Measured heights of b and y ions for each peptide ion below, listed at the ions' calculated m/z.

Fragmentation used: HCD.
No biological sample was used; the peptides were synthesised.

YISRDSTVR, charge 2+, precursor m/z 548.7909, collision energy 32
175.119:100% "y1"
274.187:4% "y2"
277.155:22% "b2"
367.201:6% "y6(2+)"
375.235:4% "y3"
410.717:14% "y7(2+)"
462.267:63% "y4"
520.288:5% "b4"
577.294:24% "y5"
635.315:44% "b5"
820.427:4% "y7"
823.394:31% "b7"
922.463:46% "b8"

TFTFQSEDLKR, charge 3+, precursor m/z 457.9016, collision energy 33
175.119:30% "y1"
208.653:16% "y3(2+)"
249.123:48% "b2"
266.166:2% "y4(2+)"
303.214:14% "y2"
330.687:1% "y5(2+)"
350.171:3% "b3"
374.203:9% "y6(2+)"
416.298:27% "y3"
438.233:14% "y7(2+)"
511.767:22% "y8(2+)"
531.325:27% "y4"
562.291:20% "y9(2+)"
635.825:1% "y10(2+)"
660.367:20% "y5"
747.400:100% "y6"
875.458:60% "y7"
1022.527:9% "y8"

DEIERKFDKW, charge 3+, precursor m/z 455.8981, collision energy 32
205.097:25% "y1"
245.077:48% "b2"
298.147:2% "y4(2+)"
333.192:21% "y2"
358.161:3% "b3"
362.195:1% "y5(2+)"
440.245:16% "y6(2+)"
448.219:11% "y3"
504.767:44% "y7(2+)"
517.251:5% "b8(2+)"
561.309:100% "y8(2+)"
581.299:12% "b9(2+)"
595.287:9% "y4"
625.830:13% "y9(2+)"
643.305:2% "b5"
723.382:3% "y5"
771.400:6% "b6"
879.484:2% "y6"
1008.526:3% "y7"
1033.495:4% "b8"

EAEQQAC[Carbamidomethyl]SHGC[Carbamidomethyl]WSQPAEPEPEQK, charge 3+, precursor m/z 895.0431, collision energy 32
147.113:4% "y1"
201.087:21% "b2"
275.171:17% "y2"
330.130:7% "b3"
364.185:3% "y6(2+)"
404.214:2% "y3"
458.188:3% "b4"
501.267:100% "y4"
512.751:19% "y9(2+)"
586.247:4% "b5"
630.309:4% "y5"
727.362:89% "y6"
766.288:2% "b13(2+)"
856.405:12% "y7"
890.391:3% "y15(2+)"
927.442:13% "y8"
1013.923:3% "y17(2+)"
1024.495:91% "y9"
1041.405:5% "b9"
1049.441:4% "y18(2+)"
1098.427:3% "b10"
1113.471:2% "y19(2+)"
1152.553:2% "y10"
1239.585:6% "y11"
1242.021:2% "y21(2+)"
1258.458:7% "b11"
1425.664:1% "y12"
1444.537:2% "b12"
1531.569:2% "b13"
1659.627:3% "b14"

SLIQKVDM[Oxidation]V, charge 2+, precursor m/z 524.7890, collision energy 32
118.086:6% "y1"
201.123:100% "b2"
265.122:12% "y2"
314.207:12% "b3"
368.189:1% "y6(2+)"
380.149:11% "y3"
392.732:19% "b7(2+)"
424.731:21% "y7(2+)"
442.266:3% "b4"
466.250:2% "b8(2+)"
479.217:7% "y4"
481.273:1% "y8(2+)"
570.361:1% "b5"
607.312:55% "y5"
669.429:7% "b6"
735.371:64% "y6"
784.456:30% "b7"
848.455:78% "y7"
931.492:5% "b8"

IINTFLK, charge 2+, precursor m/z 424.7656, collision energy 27
147.113:5% "y1"
227.175:15% "b2"
260.197:9% "y2"
341.218:1% "b3"
368.224:1% "y6(2+)"
407.265:8% "y3"
442.266:1% "b4"
508.313:9% "y4"
589.334:1% "b5"
622.356:100% "y5"
735.440:49% "y6"

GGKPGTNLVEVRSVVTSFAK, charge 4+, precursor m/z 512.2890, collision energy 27
147.113:5% "y1"
218.150:3% "y2"
243.145:3% "b3"
306.659:4% "b7(2+)"
363.201:4% "b8(2+)"
397.219:3% "b5"
441.254:2% "y12(3+)"
452.250:2% "y4"
498.267:7% "b6"
547.322:18% "y10(2+)"
553.298:10% "y5"
602.004:4% "y17(3+)"
611.843:100% "y11(2+)"
644.702:2% "y18(3+)"
648.357:2% "b13(2+)"
652.366:6% "y6"
661.377:81% "y12(2+)"
697.891:3% "b14(2+)"
717.919:13% "y13(2+)"
725.394:19% "b8"
751.435:2% "y7"
774.941:4% "y14(2+)"
838.467:2% "y8"

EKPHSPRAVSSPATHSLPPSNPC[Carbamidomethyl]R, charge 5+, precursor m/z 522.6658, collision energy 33
175.119:16% "y1"
216.605:29% "y3(2+)"
226.119:6% "b6(3+)"
335.150:14% "y2"
414.195:39% "y7(2+)"
432.202:100% "y3"
514.253:12% "y9(2+)"
528.274:14% "b15(3+)"
546.245:23% "y4"
557.285:46% "b16(3+)"
588.810:7% "b11(2+)"
594.980:22% "b17(3+)"
627.331:6% "b18(3+)"
633.277:22% "y5"
645.327:12% "y18(3+)"
672.855:7% "b13(2+)"
723.378:9% "b14(2+)"
730.330:19% "y6"
827.383:27% "y7"
835.424:8% "b16(2+)"
891.966:10% "b17(2+)"

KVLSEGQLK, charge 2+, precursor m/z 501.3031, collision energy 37
147.113:17% "y1"
228.171:11% "b2"
260.197:20% "y2"
341.255:6% "b3"
388.255:5% "y3"
428.250:3% "b8(2+)"
445.277:35% "y4"
557.329:3% "b5"
574.320:18% "y5"
661.352:56% "y6"
742.409:7% "b7"
774.436:100% "y7"
855.493:3% "b8"
873.504:37% "y8"

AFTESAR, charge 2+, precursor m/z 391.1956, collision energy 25
175.119:3% "y1"
219.113:17% "b2"
246.156:1% "y2"
282.143:4% "y5(2+)"
320.160:2% "b3"
333.188:16% "y3"
355.677:3% "y6(2+)"
462.231:21% "y4"
563.278:100% "y5"
710.347:4% "y6"